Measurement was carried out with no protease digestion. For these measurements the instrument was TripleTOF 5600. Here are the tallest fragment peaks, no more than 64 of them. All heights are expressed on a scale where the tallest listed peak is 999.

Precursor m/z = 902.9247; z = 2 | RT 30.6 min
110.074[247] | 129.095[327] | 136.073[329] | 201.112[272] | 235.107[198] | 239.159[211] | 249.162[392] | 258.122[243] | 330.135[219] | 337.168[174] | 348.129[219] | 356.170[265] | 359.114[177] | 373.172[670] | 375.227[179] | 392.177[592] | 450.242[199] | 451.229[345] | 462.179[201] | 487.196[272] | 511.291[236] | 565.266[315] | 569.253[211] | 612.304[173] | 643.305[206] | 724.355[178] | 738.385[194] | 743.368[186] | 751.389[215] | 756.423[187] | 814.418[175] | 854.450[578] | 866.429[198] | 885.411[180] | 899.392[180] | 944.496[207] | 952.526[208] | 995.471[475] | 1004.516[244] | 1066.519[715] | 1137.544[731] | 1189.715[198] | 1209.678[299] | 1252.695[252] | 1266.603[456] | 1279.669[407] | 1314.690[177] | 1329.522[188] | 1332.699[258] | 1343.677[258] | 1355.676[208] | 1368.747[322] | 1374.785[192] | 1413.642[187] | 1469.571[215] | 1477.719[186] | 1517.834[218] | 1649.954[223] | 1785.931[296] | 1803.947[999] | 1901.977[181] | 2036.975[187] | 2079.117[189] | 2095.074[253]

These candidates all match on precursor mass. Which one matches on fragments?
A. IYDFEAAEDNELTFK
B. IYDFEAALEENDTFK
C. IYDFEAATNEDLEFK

Best fit: A
Looking at matched b and y ions, we get 9 for A, 7 for B and 7 for C.

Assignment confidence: 0.99
Peaks accounted for: {"imm(Y)": 136.073, "a2": 249.162, "internal-EDN": 359.114, "b3": 392.177, "y10^2": 569.253, "y6": 751.389, "y7": 866.429, "y8": 995.471, "y9": 1066.519, "y10": 1137.544, "y11": 1266.603, "y12": 1413.642}